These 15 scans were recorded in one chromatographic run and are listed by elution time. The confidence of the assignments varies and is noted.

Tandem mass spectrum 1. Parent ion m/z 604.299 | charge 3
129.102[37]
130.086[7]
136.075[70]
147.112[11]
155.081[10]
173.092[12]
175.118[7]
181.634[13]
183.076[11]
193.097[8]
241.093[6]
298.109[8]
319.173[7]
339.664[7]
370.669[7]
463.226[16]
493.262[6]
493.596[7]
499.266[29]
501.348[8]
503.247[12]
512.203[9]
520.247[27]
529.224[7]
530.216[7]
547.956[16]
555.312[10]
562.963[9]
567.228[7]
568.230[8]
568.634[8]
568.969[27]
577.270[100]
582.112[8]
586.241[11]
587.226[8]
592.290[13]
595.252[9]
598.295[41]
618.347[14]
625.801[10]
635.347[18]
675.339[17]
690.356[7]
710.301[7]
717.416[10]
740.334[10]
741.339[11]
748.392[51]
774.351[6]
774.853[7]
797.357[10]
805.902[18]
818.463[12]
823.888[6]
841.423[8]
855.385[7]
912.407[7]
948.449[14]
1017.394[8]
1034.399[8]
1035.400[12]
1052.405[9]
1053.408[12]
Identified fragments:
- y1-H2O+, 129.10
- y1-NH3+, 130.09
- y1+, 147.11
- a2+, 173.09
- b2-H2O+, 183.08
- y12+++, 499.27
- prec-H2O+++, 598.30
- y5+, 618.35
- y10++, 635.35
- b12-H2O++, 710.30
- y6+, 717.42
- y12++, 748.39
- b13-H2O++, 774.35
- b13-NH3++, 774.85
- y13++, 805.90
- y7+, 818.46
- b14-H2O++, 823.89
- y14++, 841.42
Putative peptide: EADPEH(+57.02)EKTVEDKVK
P(correct): 0.35
Not ruled out: EADPEHE(+57.02)KTVEDKVK (prob. 0.25); EADPEHEK(+57.02)TVEDKVK (prob. 0.10)
Too few site-determining ions to place the modification firmly.

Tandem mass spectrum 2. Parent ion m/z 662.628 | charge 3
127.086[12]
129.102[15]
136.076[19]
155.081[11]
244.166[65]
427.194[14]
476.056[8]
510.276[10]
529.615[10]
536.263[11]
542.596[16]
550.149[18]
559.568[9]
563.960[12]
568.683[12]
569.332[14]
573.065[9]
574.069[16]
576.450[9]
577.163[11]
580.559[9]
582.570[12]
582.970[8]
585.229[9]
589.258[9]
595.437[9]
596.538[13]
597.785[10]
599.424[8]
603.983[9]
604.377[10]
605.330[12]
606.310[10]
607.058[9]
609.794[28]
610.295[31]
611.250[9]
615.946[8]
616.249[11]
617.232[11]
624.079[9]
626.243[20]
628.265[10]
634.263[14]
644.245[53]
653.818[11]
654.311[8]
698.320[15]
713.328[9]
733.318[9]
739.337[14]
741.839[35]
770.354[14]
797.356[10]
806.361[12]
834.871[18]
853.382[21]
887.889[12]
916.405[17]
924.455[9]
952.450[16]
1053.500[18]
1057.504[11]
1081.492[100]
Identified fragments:
- a2+, 127.09
- immonium Y, 136.08
- b2+, 155.08
- y11++, 597.79
- y14++, 698.32
- y6+, 713.33
- y15++, 741.84
- y16++, 834.87
- y17++, 916.41
- y10+, 1057.50
Putative peptide: GPYE(+57.02)SGSGHSSGLGHQESR
P(correct): 0.35

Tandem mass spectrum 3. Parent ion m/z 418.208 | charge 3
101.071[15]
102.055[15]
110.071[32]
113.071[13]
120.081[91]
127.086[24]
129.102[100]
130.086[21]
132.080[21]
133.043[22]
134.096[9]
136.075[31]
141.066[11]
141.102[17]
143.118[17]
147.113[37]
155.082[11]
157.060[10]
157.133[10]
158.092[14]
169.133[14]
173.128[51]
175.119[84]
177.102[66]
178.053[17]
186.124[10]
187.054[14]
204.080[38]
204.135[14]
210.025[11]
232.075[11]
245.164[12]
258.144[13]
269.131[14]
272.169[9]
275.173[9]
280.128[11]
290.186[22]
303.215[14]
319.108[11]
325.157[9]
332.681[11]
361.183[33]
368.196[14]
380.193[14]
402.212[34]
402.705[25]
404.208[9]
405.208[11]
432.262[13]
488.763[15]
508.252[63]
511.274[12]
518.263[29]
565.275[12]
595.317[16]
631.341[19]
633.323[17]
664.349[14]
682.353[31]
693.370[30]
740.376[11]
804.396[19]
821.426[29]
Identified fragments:
- immonium Q, 101.07
- immonium E, 102.06
- immonium F, 120.08
- a1+, 133.04
- y1-NH3+, 158.09
- y1+, 175.12
- a2+, 204.08
- b2+, 232.08
- b3+, 319.11
- y3+, 361.18
- y6-H2O++, 402.21
- y6-NH3++, 402.71
- y4+, 508.25
- y8++, 511.27
- y5+, 693.37
- y6-NH3+, 804.40
- y6+, 821.43
Putative peptide: C(+57.02)ASIQK(+57.02)FGER
P(correct): 0.35
Not ruled out: C(+57.02)ASLQK(+57.02)FGER (prob. 0.35)
These differ only by I and L, which have the same mass.

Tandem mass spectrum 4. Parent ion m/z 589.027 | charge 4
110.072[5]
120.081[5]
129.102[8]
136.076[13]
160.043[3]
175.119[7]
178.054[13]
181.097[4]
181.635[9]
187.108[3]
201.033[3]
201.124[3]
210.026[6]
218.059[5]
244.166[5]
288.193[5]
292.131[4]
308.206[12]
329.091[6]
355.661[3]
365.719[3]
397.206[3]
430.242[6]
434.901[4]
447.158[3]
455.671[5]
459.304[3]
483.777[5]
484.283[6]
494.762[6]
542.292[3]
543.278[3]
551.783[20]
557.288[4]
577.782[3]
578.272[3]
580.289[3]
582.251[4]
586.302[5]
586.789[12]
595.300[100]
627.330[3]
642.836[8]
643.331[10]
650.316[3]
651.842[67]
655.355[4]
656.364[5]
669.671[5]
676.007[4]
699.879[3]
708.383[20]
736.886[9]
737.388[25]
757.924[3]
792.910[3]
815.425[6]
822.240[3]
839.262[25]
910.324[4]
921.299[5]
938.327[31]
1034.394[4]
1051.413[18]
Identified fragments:
- immonium H, 110.07
- y1+, 175.12
- internal LS, 201.12
- b2+, 218.06
- y5++, 308.21
- b3+, 329.09
- y6++, 365.72
- y10+++, 397.21
- y7++, 430.24
- y11+++, 434.90
- y4+, 459.30
- y8++, 494.76
- y9++, 551.78
- y10-NH3++, 586.79
- y10++, 595.30
- y11-H2O++, 642.84
- y11-NH3++, 643.33
- y11++, 651.84
- y12++, 708.38
- y13++, 757.92
- y14++, 815.43
- b7-NH3+, 822.24
- b7+, 839.26
- b8-NH3+, 921.30
- b8+, 938.33
- b9-NH3+, 1034.39
- b9+, 1051.41
Putative peptide: C(+57.02)GQ(-17.03)EEHDVLLSNEEDRKVGR
P(correct): 0.75

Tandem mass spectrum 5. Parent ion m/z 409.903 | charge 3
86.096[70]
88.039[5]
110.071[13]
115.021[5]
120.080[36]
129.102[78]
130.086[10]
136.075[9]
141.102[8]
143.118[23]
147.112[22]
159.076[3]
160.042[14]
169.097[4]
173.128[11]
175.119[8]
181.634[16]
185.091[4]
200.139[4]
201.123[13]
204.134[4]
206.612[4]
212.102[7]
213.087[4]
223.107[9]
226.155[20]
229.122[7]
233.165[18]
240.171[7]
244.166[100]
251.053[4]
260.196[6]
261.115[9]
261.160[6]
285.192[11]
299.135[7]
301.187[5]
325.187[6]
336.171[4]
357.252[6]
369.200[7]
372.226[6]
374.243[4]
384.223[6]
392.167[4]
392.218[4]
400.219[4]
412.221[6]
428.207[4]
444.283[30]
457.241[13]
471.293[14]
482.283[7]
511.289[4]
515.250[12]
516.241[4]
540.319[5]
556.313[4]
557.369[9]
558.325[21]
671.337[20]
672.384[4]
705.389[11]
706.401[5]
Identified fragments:
- immonium L/I, 86.10
- immonium D, 88.04
- a1+, 129.10
- y1-NH3+, 130.09
- y1+, 147.11
- internal IS-CO, 173.13
- internal IS, 201.12
- y2-H2O+, 226.16
- b4++, 229.12
- y2+, 244.17
- b2+, 285.19
- b3-NH3+, 325.19
- b6++, 336.17
- y3+, 357.25
- internal KGDV, 400.22
- y4+, 444.28
- b4+, 457.24
- b5+, 556.31
- y5+, 557.37
- b6+, 671.34
- y6+, 672.38
Putative peptide: (+57.02)-VKGDVDISLPK
P(correct): 0.50
Not ruled out: VK(+57.02)GDVDISLPK (prob. 0.10); VKGD(+57.02)VDISLPK (prob. 0.10)
Too few site-determining ions to place the modification firmly.

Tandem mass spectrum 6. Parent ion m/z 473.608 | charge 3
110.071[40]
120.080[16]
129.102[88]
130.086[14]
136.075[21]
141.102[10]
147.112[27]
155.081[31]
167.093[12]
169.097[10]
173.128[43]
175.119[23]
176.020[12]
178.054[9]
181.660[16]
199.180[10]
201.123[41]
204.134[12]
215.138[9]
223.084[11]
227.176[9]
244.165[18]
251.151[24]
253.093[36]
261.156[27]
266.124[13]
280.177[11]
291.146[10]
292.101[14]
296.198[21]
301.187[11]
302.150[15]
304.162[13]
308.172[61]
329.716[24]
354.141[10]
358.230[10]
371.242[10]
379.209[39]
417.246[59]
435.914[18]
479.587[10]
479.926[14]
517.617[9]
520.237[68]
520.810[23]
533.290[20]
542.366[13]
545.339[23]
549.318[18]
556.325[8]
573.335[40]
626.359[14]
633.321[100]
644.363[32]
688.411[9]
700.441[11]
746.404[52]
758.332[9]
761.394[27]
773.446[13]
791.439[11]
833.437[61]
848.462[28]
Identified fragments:
- immonium H, 110.07
- y1-H2O+, 129.10
- y1-NH3+, 130.09
- y1+, 147.11
- y2+, 204.13
- y3+, 261.16
- a2+, 280.18
- b2+, 308.17
- y7++, 329.72
- b3+, 379.21
- y5+, 417.25
- y13+++, 435.91
- y11++, 520.81
- y6+, 545.34
- y12++, 556.33
- y13-H2O++, 644.36
- b7+, 761.39
- y8+, 773.45
Putative peptide: LH(+57.02)APGLDLKGVGGK
P(correct): 0.50
Not ruled out: (+57.02)-LHAPGLDLKGVGGK (prob. 0.25)
Too few site-determining ions to place the modification firmly.

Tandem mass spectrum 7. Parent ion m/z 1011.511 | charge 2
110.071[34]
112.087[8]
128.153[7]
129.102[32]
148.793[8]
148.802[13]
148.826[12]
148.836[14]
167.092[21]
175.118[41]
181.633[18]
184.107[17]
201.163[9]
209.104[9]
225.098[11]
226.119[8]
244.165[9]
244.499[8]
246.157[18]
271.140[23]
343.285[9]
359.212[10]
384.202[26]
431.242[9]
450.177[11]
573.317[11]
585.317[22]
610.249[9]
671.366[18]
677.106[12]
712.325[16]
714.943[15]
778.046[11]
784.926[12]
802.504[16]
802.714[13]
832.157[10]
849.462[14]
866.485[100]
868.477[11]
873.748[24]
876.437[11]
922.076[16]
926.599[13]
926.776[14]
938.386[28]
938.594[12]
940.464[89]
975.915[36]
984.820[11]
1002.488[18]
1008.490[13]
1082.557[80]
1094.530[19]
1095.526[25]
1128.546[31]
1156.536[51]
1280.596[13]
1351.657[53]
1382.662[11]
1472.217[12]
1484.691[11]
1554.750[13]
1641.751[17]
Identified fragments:
- immonium R-NH3, 112.09
- a1+, 129.10
- y1+, 175.12
- b2+, 271.14
- y4+, 431.24
- y6+, 573.32
- b5+, 671.37
- y9-NH3+, 849.46
- y9+, 866.49
- y17++, 876.44
- b8+, 940.46
- y11+, 1082.56
- a10+, 1128.55
- b10+, 1156.54
- y14+, 1351.66
Putative peptide: (+57.02)-VNPFRPGDSEPPVAAGAQR
P(correct): 0.35

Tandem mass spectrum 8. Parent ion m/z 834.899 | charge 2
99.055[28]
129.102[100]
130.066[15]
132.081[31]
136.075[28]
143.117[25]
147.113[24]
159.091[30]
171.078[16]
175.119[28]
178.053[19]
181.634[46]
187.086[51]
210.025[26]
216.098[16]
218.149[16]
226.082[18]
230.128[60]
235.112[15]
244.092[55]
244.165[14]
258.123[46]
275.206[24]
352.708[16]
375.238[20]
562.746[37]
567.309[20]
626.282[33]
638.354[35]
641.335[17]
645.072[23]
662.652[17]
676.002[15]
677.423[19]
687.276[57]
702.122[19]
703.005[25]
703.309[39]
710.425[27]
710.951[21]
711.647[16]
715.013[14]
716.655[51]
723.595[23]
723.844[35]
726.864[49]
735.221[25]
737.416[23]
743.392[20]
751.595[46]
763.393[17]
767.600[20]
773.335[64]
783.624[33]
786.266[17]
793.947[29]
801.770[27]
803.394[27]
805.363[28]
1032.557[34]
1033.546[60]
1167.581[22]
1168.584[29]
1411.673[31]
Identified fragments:
- y1-H2O+, 129.10
- immonium Y, 136.08
- y1+, 147.11
- immonium W, 159.09
- a2+, 230.13
- b2+, 258.12
- y2+, 275.21
- y4+, 567.31
- y5+, 638.35
- y6+, 737.42
- y10+, 1167.58
- y10+ isotope, 1168.58
Putative peptide: AWNESDLDVAYEKK as its M+1 isotope
P(correct): 0.85
Modified residues: none | Elemental formula: C74H110N18O26 | From protein: RelA-associated inhibitor (Ppp1r13l, Q5I1X5)

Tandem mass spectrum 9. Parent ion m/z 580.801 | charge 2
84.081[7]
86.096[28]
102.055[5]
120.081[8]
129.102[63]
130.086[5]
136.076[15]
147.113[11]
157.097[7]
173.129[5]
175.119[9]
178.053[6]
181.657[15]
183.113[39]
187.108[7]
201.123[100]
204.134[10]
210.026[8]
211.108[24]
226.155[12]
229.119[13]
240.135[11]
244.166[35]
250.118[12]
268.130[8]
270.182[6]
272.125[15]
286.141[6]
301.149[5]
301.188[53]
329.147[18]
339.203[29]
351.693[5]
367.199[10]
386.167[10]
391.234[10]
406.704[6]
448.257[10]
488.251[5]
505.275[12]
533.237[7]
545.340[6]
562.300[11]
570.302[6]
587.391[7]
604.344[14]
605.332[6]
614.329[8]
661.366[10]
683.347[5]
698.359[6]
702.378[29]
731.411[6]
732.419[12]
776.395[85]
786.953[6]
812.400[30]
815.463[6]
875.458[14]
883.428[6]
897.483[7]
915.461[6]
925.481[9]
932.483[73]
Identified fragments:
- immonium K-NH3, 84.08
- a1+, 102.06
- immonium F, 120.08
- y1-H2O+, 129.10
- y1-NH3+, 130.09
- y1+, 147.11
- internal VG, 157.10
- a2+, 201.12
- b2-H2O+, 211.11
- y2-H2O+, 226.16
- b2+, 229.12
- y2+, 244.17
- b3-H2O+, 268.13
- internal VD(+57.02), 272.13
- b3+, 286.14
- internal GVD(+57.02), 329.15
- b4-H2O+, 367.20
- internal D(+57.02)VN, 386.17
- y3+, 391.23
- y4-NH3+, 488.25
- y4+, 505.28
- internal D(+57.02)VNF, 533.24
- y5+, 604.34
- y6+, 776.40
- y7+, 875.46
- y8-NH3+, 915.46
- y8+, 932.48
Putative peptide: EVGVD(+57.02)VNFPK
P(correct): 0.75

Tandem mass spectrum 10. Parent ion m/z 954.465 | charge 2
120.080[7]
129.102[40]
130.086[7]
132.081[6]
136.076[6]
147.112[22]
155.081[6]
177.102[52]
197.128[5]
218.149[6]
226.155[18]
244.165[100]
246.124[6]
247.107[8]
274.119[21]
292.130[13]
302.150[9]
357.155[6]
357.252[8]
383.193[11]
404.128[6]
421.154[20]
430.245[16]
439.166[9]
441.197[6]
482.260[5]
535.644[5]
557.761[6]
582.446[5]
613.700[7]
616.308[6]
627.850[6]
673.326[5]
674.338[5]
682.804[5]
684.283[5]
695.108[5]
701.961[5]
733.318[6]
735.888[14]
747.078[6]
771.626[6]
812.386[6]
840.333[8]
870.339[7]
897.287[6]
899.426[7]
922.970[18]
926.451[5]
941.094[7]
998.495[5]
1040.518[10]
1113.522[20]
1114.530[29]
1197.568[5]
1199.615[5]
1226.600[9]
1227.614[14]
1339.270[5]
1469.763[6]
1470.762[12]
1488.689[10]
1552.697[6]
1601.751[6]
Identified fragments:
- immonium F, 120.08
- y1-H2O+, 129.10
- y1-NH3+, 130.09
- y1+, 147.11
- a1+, 177.10
- y2-H2O+, 226.16
- y2+, 244.17
- b2-H2O+, 274.12
- b2+, 292.13
- internal PGF, 302.15
- y3+, 357.25
- internal GPEV, 383.19
- b3-H2O+, 421.15
- internal PGFK, 430.25
- b3+, 439.17
- internal PEVD, 441.20
- internal PGFKGE, 616.31
- y10+, 1040.52
- y14+, 1469.76
Putative peptide: (+57.02)-FSM(+15.99)PGFKGEGPEVDIPK
P(correct): 0.40

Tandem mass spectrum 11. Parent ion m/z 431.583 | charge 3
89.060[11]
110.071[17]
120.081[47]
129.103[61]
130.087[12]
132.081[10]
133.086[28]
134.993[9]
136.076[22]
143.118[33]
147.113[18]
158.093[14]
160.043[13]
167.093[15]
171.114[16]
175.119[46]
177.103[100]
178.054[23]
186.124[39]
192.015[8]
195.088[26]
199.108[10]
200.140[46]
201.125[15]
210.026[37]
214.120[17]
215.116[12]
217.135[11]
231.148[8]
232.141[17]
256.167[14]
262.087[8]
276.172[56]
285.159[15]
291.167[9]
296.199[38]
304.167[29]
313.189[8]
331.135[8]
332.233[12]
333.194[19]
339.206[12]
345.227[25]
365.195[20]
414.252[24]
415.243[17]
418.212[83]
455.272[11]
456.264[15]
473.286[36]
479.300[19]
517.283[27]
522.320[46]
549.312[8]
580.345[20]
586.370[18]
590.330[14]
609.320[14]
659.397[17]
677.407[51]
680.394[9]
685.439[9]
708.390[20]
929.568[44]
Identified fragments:
- immonium F, 120.08
- y1-H2O+, 129.10
- y1-NH3+, 130.09
- y1+, 147.11
- a1+, 177.10
- a2+, 276.17
- internal VVP, 296.20
- b2+, 304.17
- internal VNV, 313.19
- y3+, 332.23
- internal FGK, 333.19
- y6++, 339.21
- b3+, 418.21
- y4+, 479.30
- b4+, 517.28
- y5+, 580.35
- y6-H2O+, 659.40
- y6+, 677.41
Putative peptide: (+57.02)-FVNVVPTFGKK
P(correct): 0.70

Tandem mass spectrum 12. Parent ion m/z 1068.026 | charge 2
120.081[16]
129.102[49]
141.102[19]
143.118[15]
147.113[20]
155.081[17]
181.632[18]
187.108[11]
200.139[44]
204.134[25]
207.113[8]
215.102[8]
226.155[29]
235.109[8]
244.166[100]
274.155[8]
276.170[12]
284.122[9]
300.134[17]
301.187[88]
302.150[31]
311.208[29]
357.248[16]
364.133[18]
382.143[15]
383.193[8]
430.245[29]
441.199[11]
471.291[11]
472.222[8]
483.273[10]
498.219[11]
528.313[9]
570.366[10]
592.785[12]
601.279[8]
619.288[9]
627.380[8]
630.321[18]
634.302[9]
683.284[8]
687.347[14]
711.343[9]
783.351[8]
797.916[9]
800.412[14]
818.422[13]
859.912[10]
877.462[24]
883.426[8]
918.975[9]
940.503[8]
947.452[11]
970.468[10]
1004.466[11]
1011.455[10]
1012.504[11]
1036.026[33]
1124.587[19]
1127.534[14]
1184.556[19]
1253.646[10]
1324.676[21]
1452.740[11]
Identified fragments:
- immonium F, 120.08
- y1-H2O+, 129.10
- y1+, 147.11
- a2+, 207.11
- y2-H2O+, 226.16
- b2+, 235.11
- y2+, 244.17
- internal EGP, 284.12
- internal PGF, 302.15
- y3+, 357.25
- b3-H2O+, 364.13
- b3+, 382.14
- internal PE(+57.02)V, 383.19
- internal PGFK, 430.25
- y4+, 471.29
- b5-CH4SO+, 472.22
- internal PE(+57.02)VD, 498.22
- y5+, 570.37
- b6-CH4SO+, 619.29
- internal PGFKAE, 630.32
- b6+, 683.28
- b14++, 783.35
- y14++, 800.41
- b8-CH4SO+, 818.42
- y16++, 877.46
- b9+, 1011.46
- prec-CH4SO++, 1036.03
- y10+, 1124.59
- y11+, 1253.65
- y12+, 1324.68
Putative peptide: FSM(+15.99)PGFKAEGPE(+57.02)VDVNLPK
P(correct): 0.40
Not ruled out: FSM(+15.99)PGFKAEGPEVD(+57.02)VNLPK (prob. 0.35)
Too few site-determining ions to place the modification firmly.

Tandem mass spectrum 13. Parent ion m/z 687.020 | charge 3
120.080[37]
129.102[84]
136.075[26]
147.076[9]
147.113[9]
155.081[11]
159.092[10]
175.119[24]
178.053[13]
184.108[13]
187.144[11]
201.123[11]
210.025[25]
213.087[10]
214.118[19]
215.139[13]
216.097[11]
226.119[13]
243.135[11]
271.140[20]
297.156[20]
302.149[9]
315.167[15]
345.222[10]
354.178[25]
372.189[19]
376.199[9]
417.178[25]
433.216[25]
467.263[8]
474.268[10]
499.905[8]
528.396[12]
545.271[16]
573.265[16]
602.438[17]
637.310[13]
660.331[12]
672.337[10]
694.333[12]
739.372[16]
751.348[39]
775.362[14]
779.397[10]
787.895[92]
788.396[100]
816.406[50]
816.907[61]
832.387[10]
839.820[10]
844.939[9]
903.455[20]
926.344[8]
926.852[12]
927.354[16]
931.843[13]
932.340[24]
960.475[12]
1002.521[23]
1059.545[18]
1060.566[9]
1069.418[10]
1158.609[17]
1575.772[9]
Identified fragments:
- immonium F, 120.08
- a1+, 129.10
- y1+, 175.12
- b2+, 271.14
- internal PGF, 302.15
- internal KDA, 315.17
- y3+, 345.22
- b3-H2O+, 354.18
- b3+, 372.19
- internal PGFD, 417.18
- b4-H2O+, 467.26
- y4+, 474.27
- internal PGFDGV, 573.27
- y6+, 660.33
- y14++, 739.37
- y7+, 775.36
- y15++, 787.90
- y15++ isotope, 788.40
- y8+, 903.46
- y9+, 1002.52
- y11+, 1158.61
Putative peptide: (+57.02)-VNTIPGFDGVVKDADEAVR
P(correct): 0.70

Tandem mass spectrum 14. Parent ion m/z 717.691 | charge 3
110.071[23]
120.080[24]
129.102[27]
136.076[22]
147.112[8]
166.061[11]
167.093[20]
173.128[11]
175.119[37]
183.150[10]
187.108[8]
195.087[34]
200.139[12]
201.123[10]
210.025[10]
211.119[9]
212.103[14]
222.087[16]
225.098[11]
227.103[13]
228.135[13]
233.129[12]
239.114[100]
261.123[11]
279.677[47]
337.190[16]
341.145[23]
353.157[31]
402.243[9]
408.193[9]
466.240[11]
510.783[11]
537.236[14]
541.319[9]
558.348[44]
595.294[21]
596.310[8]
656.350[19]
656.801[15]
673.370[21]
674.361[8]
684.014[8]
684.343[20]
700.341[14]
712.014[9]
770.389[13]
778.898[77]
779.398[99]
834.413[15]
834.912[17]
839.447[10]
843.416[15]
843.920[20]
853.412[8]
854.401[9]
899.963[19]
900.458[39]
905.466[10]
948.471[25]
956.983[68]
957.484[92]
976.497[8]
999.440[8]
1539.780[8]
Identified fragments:
- immonium H, 110.07
- immonium F, 120.08
- immonium Y, 136.08
- y1+, 175.12
- internal NL-CO, 200.14
- a2+, 211.12
- internal EP, 227.10
- internal NL, 228.14
- internal PY-CO, 233.13
- b2+, 239.11
- internal PY, 261.12
- y4++, 279.68
- y5++, 337.19
- b3+, 353.16
- internal PYF, 408.19
- b4+, 466.24
- y8++, 510.78
- internal EPYF, 537.24
- y4-NH3+, 541.32
- y4+, 558.35
- y5-NH3+, 656.35
- y5+, 673.37
- y16+++, 684.01
- y16+++ isotope, 684.34
- prec-NH3+++, 712.01
- y12-NH3++, 770.39
- y12++, 778.90
- y12++ isotope, 779.40
- y13-H2O++, 834.41
- y13-NH3++, 834.91
- y13++, 843.42
- y13++ isotope, 843.92
- y14++, 899.96
- y14++ isotope, 900.46
- y15-NH3++, 948.47
- y15++, 956.98
- y15++ isotope, 957.48
Putative peptide: THNLEPYFESFIN(+0.98)NLRR
P(correct): 0.99
Modified residues: deamidation on N13 | Elemental formula: C97H143N27O29 | From protein: Keratin, type II cytoskeletal 1 (KRT1, P04264)

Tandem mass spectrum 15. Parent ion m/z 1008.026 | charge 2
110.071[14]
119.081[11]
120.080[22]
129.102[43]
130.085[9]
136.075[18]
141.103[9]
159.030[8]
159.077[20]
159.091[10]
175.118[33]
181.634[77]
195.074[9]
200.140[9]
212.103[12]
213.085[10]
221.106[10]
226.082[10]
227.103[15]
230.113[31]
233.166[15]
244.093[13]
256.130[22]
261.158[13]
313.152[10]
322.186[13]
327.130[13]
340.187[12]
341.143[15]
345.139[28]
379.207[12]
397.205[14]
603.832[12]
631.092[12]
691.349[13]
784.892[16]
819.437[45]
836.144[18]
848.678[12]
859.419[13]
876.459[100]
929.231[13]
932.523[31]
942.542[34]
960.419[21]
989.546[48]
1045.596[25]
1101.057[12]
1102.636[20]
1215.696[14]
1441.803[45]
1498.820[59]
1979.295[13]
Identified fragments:
- immonium F, 120.08
- internal TG, 159.08
- y1+, 175.12
- b2-H2O+, 212.10
- b2-NH3+, 213.09
- internal PE, 227.10
- b2+, 230.11
- internal QD, 244.09
- internal TGP, 256.13
- y2+, 322.19
- b3-H2O+, 327.13
- internal PEL, 340.19
- b3+, 345.14
- internal GPEL, 397.21
- y5-NH3+, 691.35
- y7-NH3+, 859.42
- y7+, 876.46
- y8+, 989.55
- y9+, 1102.64
- y10+, 1215.70
- y12+, 1441.80
- y13+, 1498.82
Putative peptide: TQDATGPELILPASIE(+57.02)FR
P(correct): 0.65

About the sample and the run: Sample source (organism): Mus musculus. Peptides were produced with trypsin as the protease. The fragmentation method was HCD, and the measurements were made on Orbitrap Eclipse.